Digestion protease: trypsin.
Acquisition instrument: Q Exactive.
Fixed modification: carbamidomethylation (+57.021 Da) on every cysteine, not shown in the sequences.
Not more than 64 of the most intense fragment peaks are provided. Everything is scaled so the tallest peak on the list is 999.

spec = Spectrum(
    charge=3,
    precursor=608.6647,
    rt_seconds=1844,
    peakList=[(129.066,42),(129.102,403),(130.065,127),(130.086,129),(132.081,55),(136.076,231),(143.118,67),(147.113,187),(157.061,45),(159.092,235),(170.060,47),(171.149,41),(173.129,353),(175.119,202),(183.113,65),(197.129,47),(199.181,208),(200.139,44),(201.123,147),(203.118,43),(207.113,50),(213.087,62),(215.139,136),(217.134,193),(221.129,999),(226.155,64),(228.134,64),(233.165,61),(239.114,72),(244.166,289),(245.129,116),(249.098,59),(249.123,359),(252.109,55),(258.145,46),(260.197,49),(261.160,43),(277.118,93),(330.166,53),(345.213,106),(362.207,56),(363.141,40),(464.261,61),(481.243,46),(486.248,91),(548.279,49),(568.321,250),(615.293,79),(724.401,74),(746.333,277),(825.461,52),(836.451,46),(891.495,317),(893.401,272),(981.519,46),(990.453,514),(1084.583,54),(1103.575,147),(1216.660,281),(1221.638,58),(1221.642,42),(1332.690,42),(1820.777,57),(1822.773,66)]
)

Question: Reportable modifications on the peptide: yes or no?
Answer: The answer is no.

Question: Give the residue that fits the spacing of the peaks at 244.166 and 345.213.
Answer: The spacing of 101.047 matches threonine (T), whose residue mass is 101.048.

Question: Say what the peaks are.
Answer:
mz,ion
147.113,y1
244.166,y2
345.213,y3
724.401,y6
1084.583,y9
1221.638,y10
249.123,b2
362.207,b3
129.102,y1-H2O
130.086,y1-NH3
226.155,y2-H2O
464.261,y4-H2O
221.129,a2
481.243,int EIHT

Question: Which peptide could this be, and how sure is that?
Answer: TFLLQHNFVEIHTPK [confident, 99%]

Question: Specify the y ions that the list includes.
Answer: y1, y2, y3, y6, y9 and y10.

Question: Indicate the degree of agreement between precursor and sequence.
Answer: Referenced to the computed m/z of 608.6649, the error is -0.4 ppm.

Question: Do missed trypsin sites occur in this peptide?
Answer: No site was missed.

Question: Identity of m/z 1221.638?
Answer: The peak at m/z 1221.638 belongs to y10, i.e. the last 10 residues (HNFVEIHTPK), charge 1+.